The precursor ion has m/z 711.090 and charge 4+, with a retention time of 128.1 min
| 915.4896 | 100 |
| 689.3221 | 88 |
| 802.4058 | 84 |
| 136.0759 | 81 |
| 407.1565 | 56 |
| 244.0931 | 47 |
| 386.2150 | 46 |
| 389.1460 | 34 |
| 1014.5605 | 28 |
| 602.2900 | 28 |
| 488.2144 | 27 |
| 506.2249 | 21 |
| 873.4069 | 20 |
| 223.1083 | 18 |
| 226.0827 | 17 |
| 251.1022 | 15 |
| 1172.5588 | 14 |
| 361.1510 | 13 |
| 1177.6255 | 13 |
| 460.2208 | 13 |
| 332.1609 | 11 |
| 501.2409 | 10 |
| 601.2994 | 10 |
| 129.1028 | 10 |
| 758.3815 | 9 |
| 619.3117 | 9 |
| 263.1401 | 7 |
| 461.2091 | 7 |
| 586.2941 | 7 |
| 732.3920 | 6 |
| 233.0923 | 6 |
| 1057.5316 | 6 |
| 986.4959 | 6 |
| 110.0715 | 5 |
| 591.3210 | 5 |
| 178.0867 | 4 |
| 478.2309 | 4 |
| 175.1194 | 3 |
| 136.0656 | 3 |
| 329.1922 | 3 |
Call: YSVLQQHAEAN[+0.9840]GVDGVDALDTASHTNK, favoured, 75% / YSVLQQ[+0.9840]HAEANGVDGVDALDTASHTNK, outside chance, 10%
Positional isomers that this scan does not fully resolve.
Neutral mass: 2840.331 Da
Peak labels, taking the likeliest candidate: immonium H at 110.0715 | y1-H2O at 129.1028 | immonium Y at 136.0759 | a2 at 223.1083 | b2-H2O at 233.0923 | int(AN[+0.9840]G) at 244.0931 | b2 at 251.1022 | b3-H2O at 332.1609 | y5 at 586.2941 | b5 at 591.3210 | y7 at 758.3815 | y8 at 873.4069 | y9 at 986.4959 | y10 at 1057.5316 | y11 at 1172.5588

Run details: Sampled organism(s): Homo sapiens. Recorded for this sample: strain: HEK293T; material: cells; method: Q Exactive, data-dependent MS/MS. For digestion, trypsin was used. The technique used to fragment the peptides was HCD.